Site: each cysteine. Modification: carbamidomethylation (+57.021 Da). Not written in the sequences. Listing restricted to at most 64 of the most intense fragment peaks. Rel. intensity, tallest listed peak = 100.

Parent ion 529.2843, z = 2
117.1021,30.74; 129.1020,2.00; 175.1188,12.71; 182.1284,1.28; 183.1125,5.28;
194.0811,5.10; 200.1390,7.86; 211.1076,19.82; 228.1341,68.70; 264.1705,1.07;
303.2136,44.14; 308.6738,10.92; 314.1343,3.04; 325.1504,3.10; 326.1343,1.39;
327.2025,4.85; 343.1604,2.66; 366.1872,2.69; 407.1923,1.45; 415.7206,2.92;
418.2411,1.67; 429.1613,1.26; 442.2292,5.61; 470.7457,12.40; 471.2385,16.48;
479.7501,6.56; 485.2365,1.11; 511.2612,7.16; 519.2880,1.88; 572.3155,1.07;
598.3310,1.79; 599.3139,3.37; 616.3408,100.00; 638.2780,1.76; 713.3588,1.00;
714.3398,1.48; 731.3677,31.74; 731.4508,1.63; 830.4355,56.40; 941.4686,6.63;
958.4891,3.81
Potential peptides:
1. VQVDPTDKR | 99%
Elemental formula: C44H76N14O16 | Error: -2.2 ppm | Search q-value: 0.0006 | Source protein: Oleosin S2-2 (S2, C3S7F1) | Measured neutral mass: 1056.554 Da | Residues the ladder does not order: none
Fragment annotation: y1 (175.1188), y2 (303.2136), y3 (418.2411), y4 (519.2880), y5 (616.3408), y5^2 (308.6738), y6 (731.3677), y6^2 (366.1872), y7 (830.4355), y7^2 (415.7206), y8 (958.4891), y8^2 (479.7501), b2 (228.1341), b3 (327.2025), b4 (442.2292), y5-H2O (598.3310), y5-NH3 (599.3139), y6-H2O (713.3588), y6-NH3 (714.3398), y8-NH3 (941.4686), y8-H2O^2 (470.7457), y8-NH3^2 (471.2385), b2-NH3 (211.1076), a2 (200.1390), internal-DPT (314.1343), internal-QVD (343.1604), internal-DPTD (429.1613)

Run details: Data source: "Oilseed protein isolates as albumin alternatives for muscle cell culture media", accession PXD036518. Recorded for this sample: organism: Brassica napus; material: rapeseed protein isolate; extract: alkaline extraction, acid precipitation, soluble at pH 7.2, ultrafiltration 3 kDa. Enzyme: trypsin. The measurements used Orbitrap Exploris 480 as the mass spectrometer and HCD for fragmentation.